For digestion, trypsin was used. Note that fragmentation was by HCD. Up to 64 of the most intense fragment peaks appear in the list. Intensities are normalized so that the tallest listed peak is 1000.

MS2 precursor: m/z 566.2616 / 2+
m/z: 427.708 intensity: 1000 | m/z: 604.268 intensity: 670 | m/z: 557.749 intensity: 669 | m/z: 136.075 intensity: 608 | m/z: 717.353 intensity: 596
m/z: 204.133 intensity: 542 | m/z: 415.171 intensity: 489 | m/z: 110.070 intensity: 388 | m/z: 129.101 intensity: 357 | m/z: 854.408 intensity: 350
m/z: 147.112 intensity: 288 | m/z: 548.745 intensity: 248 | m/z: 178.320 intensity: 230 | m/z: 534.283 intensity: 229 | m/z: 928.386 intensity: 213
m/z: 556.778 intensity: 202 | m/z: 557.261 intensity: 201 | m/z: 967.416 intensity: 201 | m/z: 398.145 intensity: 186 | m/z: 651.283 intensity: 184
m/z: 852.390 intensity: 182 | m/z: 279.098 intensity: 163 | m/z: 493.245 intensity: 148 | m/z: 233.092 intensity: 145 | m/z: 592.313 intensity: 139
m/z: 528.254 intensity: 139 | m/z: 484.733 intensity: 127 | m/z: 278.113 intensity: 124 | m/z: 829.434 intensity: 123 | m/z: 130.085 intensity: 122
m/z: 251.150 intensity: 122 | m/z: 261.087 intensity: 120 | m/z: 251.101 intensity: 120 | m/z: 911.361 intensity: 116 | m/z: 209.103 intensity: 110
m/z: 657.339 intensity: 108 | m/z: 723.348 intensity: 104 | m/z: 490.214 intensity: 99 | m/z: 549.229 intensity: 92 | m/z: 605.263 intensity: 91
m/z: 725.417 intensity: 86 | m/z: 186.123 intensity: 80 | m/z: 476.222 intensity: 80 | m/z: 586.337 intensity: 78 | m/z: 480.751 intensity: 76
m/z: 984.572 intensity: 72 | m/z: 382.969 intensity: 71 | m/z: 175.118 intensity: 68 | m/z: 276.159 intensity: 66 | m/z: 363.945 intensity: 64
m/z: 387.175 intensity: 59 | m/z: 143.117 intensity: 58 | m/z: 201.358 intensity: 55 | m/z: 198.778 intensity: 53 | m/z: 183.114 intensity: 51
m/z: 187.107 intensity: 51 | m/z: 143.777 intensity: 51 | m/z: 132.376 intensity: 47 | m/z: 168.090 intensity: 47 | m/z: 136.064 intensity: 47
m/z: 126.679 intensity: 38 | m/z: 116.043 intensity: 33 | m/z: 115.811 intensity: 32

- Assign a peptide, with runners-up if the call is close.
  YNHLGNNDGK
ID confidence: 99%

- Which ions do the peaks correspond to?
  147.112 → y1
204.133 → y2
604.268 → y6
717.353 → y7
854.408 → y8
427.708 → y8 2+
484.733 → y9 2+
278.113 → b2
415.171 → b3
528.254 → b4
928.386 → b8
129.101 → y1-H2O
130.085 → y1-NH3
186.123 → y2-H2O
187.107 → y2-NH3
476.222 → y9-NH3 2+
261.087 → b2-NH3
398.145 → b3-NH3
911.361 → b8-NH3
387.175 → a3
557.261 → precursor-H2O 2+
557.749 → precursor-NH3 2+
251.150 → internal HL
110.070 → imm(H)
136.075 → imm(Y)

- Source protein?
  Inositol-3-phosphate synthase (RHTO0S_16e04588g, A0A061BME0, Rhodotorula toruloides), residues 392 to 401; number of other genes with the same peptide: 2.

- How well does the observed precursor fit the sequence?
  Calculated m/z: 566.2625; error: -1.6 ppm.

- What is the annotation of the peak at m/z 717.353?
  m/z 717.353 corresponds to y7, i.e. the last 7 residues (LGNNDGK), charge 1+.